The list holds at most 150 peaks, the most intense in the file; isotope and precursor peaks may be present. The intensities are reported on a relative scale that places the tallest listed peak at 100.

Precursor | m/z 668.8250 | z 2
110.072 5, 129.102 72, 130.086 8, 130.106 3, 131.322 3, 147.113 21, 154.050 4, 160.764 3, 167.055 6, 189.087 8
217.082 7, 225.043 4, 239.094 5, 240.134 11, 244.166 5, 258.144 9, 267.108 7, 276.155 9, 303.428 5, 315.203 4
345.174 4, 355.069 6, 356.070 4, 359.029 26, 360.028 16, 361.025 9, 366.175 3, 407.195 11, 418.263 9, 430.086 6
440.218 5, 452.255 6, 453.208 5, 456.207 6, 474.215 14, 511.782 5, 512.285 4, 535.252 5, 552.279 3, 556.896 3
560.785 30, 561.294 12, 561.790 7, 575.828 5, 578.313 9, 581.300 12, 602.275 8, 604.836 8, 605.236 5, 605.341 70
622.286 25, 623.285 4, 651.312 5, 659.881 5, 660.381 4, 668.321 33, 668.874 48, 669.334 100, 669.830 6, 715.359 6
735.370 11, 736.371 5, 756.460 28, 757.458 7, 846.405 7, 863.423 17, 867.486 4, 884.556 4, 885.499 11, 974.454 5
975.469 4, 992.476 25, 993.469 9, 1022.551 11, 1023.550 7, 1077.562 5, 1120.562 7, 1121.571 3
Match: SEKEQISQMEK, 0.99
Formula: C54H93N15O22S
Theoretical neutral mass: 1335.6340 Da
Mass error: +1.1 ppm
Share of listed intensity explained: 36%
Cleavages seen: 9 of 10
Source protein: Phosphatidylglycerophosphatase A (BATR1942_13965, A0ABM5M109)
Protein's organism: Bacillus atrophaeus
Neutral mass: 1335.635 Da
Labelled peaks: 129.102 = y1-H2O | 130.086 = y1-NH3 | 130.106 = y1-H2O iso1 | 147.113 = y1 | 189.087 = a2 | 217.082 = b2 | 258.144 = y2-H2O | 276.155 = y2 | 345.174 = b3 | 407.195 = y3 | 456.207 = b4-H2O | 474.215 = b4 | 535.252 = y4 | 552.279 = y9-NH3 2+ | 560.785 = y9 2+ | 602.275 = b5 | 622.286 = y5 | 623.285 = y5 iso1 | 715.359 = b6 | 735.370 = y6 | 736.371 = y6 iso1 | 846.405 = y7-NH3 | 863.423 = y7 | 974.454 = y8-H2O | 992.476 = y8 | 1120.562 = y9 | 1121.571 = y9 iso1
Probably co-isolated: KSVHEPLQTGIK/2 at m/z 668.88, with 315.203 = b3 | 418.263 = y4 | 581.300 = b5 | 756.460 = y7 | 885.499 = y8 | 1077.562 = b10

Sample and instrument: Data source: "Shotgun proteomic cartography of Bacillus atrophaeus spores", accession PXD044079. Biological source: Bacillus atrophaeus ATCC 9372. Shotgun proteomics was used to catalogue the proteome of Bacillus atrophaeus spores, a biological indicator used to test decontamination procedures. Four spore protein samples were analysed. The sample: strain: ATCC 9372; material: spores; extract: SDS-PAGE single band, trypsin digest. The protein sample was treated with trypsin for digestion. Instrument = Q Exactive HF.